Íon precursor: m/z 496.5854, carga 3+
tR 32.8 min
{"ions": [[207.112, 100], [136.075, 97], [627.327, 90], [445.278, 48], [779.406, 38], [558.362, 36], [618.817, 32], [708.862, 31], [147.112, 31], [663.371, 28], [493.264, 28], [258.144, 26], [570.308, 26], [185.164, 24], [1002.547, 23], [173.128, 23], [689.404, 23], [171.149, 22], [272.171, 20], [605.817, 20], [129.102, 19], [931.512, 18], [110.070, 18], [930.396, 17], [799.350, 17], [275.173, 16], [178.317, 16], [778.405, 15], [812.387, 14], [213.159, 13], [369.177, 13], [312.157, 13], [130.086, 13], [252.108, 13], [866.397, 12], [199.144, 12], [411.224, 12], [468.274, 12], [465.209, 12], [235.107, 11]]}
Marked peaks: {"147.112": "y1 +K", "275.173": "y2 +Q", "445.278": "y4 +GI", "558.362": "y5 +I", "689.404": "y6 +M", "931.512": "y8 +NQ", "1002.547": "y9 +A", "570.308": "y10^2 +H", "627.327": "y12^2 +GG", "708.862": "y13^2 +Y", "235.107": "b2 +AY", "799.350": "b8", "930.396": "b9 +M", "129.102": "y1-18", "130.086": "y1-17", "258.144": "y2-17", "493.264": "y9-17^2", "618.817": "y12-17^2", "207.112": "a2", "252.108": "int(GGH)", "110.070": "imm(H)", "136.075": "imm(Y)"}
Suggested sequence: AYGGHANQMIGIQK (almost certain, 99%)
Mods: none
Chemical formula: C64H102N20O19S
Theoretical neutral mass: 1486.7351 Da
Mass error: -0.5 ppm
Intensity explained: 70%
Bonds covered: 10 of 13
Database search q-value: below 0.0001
Measured neutral mass: 1486.734 Da
Specificity: one end was not made by the enzyme
Residues whose order the peaks leave open: N7-Q8, G11-I12

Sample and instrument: Organisms in this study: Yarrowia lipolytica and Rhodotorula toruloides. Experimental condition: strain: IFO0880; material: cells; method: label-free data-dependent acquisition, Orbitrap Fusion Lumos. Proteins were digested with trypsin. Method used for fragmentation: HCD.